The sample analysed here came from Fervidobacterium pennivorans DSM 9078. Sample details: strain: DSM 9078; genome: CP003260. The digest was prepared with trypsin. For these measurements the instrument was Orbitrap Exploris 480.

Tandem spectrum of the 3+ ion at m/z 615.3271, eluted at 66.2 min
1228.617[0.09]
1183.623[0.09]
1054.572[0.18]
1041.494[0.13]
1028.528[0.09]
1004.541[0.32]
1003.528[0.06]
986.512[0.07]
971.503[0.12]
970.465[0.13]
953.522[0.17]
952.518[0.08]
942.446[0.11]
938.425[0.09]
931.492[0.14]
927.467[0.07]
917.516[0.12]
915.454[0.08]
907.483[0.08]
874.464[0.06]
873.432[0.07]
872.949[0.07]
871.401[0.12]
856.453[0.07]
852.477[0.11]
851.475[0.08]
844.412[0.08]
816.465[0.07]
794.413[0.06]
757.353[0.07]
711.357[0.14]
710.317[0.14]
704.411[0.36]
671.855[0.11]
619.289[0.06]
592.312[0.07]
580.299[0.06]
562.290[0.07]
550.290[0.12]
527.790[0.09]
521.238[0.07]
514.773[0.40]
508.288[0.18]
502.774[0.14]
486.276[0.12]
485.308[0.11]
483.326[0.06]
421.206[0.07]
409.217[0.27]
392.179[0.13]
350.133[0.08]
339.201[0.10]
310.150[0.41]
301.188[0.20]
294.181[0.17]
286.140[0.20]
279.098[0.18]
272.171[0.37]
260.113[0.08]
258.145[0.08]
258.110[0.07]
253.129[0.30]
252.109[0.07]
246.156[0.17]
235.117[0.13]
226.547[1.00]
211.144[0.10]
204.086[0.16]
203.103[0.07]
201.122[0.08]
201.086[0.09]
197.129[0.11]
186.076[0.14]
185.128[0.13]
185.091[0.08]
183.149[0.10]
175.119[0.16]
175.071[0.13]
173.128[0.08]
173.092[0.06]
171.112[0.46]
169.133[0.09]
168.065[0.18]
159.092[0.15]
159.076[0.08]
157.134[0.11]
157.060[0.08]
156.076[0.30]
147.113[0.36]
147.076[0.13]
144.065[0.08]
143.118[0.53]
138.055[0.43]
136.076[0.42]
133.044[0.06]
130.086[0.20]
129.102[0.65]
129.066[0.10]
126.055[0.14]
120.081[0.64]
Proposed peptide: VADYLVEHNVPVVVGPH - 99%
Molecular formula: C85H130N22O24 | Calculated mass: 1842.9628 Da | Matched intensity: 29% | Backbone bonds with an ion: 14 of 16 | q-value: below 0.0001 | Order not fixed by the main ion series: Y4-L5, P11-V12
Peak assignments: a2 = 143.118; b2 = 171.112; immonium Y = 136.076; y3 = 310.150; y7 = 704.411; y1 = 156.076; y2 = 253.129; y4 = 409.217; b3 = 286.140; y5 = 508.288; y10 = 1054.572; b9 = 1041.494; int DYL = 392.179; y2-H2O = 235.117; y9 = 917.516; y10++ = 527.790; y11 = 1183.623; int ADY = 350.133; a3 = 258.145; y16++ = 872.949; b8 = 927.467; b5 = 562.290; y11++ = 592.312